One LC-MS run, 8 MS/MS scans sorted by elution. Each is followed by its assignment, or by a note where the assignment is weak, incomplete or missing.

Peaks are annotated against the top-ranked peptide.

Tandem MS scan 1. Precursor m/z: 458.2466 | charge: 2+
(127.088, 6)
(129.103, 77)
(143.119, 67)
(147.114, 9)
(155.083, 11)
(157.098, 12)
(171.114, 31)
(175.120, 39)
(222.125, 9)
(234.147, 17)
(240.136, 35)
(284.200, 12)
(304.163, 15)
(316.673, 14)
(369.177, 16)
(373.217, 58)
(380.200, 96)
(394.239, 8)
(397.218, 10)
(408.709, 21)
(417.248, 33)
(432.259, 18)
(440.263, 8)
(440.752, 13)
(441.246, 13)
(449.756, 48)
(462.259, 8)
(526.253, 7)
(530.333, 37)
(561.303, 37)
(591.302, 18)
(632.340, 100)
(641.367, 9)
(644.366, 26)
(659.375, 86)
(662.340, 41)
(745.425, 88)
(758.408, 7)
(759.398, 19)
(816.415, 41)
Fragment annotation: 129.103 [a2] | 147.114 [y1] | 157.098 [b2] | 234.147 [y2] | 380.200 [y7²⁺] | 408.709 [y8²⁺] | 462.259 [y4] | 526.253 [int PAEVE] | 591.302 [y5] | 662.340 [y6] | 759.398 [y7] | 816.415 [y8]
Best candidate: VGPAEVESK (0.98)
Formula: C39H66N10O15 | Precursor mass error: +8.4 ppm | Intensity explained: 30% | Protein match: acetate--CoA ligase (SAMN02745219_02301, A0A1M6IEE4)

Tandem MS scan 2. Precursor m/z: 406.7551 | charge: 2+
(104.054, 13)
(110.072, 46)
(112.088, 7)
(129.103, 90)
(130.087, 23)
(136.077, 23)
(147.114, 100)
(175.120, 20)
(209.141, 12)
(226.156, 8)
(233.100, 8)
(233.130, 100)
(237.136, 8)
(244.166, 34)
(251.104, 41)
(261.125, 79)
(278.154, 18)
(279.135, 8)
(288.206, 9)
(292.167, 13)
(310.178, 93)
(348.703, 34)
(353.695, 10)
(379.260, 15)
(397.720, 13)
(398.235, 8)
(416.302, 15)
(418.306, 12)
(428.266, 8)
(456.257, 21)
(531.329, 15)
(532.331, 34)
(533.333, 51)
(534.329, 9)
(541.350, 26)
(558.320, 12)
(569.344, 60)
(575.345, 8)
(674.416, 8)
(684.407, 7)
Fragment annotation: nothing assigned
Best candidate: no peptide assigned

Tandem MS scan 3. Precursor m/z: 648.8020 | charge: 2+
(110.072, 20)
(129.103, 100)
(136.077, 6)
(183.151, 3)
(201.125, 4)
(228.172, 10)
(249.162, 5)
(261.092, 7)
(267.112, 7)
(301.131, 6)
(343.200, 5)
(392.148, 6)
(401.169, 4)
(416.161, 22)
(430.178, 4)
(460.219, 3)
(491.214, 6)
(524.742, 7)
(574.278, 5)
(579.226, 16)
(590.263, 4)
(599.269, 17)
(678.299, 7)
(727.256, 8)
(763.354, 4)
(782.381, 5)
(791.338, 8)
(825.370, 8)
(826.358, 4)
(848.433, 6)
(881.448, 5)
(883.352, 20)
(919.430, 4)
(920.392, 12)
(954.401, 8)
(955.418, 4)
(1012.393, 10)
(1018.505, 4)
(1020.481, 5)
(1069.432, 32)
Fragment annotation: nothing assigned
Best candidate: no peptide assigned

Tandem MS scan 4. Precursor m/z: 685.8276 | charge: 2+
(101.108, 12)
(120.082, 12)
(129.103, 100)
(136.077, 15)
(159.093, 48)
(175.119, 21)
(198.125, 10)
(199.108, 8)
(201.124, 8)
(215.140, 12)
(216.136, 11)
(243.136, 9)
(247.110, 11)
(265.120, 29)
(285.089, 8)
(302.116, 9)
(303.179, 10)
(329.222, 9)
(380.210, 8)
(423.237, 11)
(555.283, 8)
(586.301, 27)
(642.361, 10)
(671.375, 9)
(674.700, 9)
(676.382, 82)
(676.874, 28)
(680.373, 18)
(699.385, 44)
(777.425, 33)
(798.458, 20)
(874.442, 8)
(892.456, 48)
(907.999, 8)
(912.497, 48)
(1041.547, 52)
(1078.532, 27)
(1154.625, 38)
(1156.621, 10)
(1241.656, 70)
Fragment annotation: 136.077 [imm. Y] | 159.093 [imm. W] | 175.119 [y1] | 265.120 [a2] | 303.179 [y2] | 380.210 [y6-H2O²⁺] | 676.382 [y5] | 777.425 [y6] | 874.442 [y7-H2O] | 892.456 [y7] | 1078.532 [y8]
Best candidate: EYWDTPYIQR (0.98)
Formula: C64H87N15O19 | Precursor mass error: +7.6 ppm | Intensity explained: 34% | Protein match: Molybdopterin molybdenumtransferase (SAMN02745219_01155, A0A1M6E9K1)

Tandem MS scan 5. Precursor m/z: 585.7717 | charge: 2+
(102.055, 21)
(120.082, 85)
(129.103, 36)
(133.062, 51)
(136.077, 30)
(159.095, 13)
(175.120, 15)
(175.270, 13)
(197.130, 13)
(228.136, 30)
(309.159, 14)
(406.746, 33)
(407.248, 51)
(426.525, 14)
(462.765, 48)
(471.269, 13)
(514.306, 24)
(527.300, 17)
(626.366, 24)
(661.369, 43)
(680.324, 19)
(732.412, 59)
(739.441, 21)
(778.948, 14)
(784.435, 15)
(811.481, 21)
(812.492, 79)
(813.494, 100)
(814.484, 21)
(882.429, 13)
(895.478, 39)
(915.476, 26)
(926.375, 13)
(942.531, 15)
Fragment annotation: nothing assigned
Best candidate: unidentified

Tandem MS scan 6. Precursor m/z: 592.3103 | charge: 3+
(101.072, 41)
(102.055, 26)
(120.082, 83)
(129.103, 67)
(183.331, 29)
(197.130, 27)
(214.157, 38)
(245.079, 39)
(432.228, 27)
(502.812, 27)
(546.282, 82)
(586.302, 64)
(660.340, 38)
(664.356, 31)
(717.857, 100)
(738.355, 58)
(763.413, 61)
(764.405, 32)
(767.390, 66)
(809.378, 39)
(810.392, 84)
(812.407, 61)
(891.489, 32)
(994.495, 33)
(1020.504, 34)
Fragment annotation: nothing assigned
Best candidate: unassigned

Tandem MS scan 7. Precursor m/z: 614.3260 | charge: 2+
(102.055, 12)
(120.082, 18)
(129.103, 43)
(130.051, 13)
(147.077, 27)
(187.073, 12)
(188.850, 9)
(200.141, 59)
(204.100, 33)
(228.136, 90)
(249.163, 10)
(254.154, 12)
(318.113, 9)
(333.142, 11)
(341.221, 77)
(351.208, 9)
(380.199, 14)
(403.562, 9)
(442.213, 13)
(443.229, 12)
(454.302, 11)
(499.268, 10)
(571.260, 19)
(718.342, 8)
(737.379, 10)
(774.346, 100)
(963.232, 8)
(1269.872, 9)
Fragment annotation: 102.055 [imm. E] | 129.103 [y1-H2O] | 341.221 [y3] | 454.302 [y4] | 774.346 [b6]
Best candidate: KEHSYEIPPK (0.55)

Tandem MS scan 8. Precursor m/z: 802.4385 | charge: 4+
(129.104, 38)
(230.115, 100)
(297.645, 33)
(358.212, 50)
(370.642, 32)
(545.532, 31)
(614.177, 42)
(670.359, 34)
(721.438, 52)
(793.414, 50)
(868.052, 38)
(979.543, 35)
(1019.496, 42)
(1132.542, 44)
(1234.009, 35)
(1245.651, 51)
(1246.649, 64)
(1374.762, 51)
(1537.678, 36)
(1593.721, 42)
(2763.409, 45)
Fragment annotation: nothing assigned
Best candidate: not identified

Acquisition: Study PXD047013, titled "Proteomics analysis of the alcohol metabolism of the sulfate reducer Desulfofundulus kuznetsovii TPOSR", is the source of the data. The biological source of the sample is Desulfofundulus sp. TPOSR. The sample: strain: TPOSR (DSM 110707); genome: GCF_011393055.1; material: cells; treatment: methanol (20 mM) as electron donor; time: mid-exponential phase. Digestion: trypsin. The measurements used Orbitrap Exploris 480 as the mass spectrometer and HCD for fragmentation.